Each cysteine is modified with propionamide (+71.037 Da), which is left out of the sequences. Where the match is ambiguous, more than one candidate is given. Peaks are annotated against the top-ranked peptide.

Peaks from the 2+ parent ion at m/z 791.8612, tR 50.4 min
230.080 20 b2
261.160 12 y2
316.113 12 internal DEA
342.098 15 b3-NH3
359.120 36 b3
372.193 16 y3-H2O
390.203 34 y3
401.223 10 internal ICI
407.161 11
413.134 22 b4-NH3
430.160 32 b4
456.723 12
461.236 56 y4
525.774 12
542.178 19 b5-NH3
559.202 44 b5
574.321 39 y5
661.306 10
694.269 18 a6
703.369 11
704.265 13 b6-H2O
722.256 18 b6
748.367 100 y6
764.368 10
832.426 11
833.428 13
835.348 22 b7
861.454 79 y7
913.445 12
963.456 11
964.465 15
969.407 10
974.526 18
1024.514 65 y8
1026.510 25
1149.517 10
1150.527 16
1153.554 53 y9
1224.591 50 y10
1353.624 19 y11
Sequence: NDEAEYICIAENK
Confidence in the match: very high, 99%
Modified residues: only the fixed ones
Molecular formula: C66H103N17O26S
Theoretical neutral mass: 1581.6981 Da
Explained intensity: 80%
Residues whose order the peaks leave open: N1-D2, N12-K13

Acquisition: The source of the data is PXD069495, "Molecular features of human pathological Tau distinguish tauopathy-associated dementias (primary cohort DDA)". Sample: Homo sapiens. Conditions of this sample: material: cerebral cortex; clinical group: Alzheimer disease; extract: sarkosyl-insoluble fraction. The proteins were cleaved with trypsin. Data were collected on timsTOF Pro.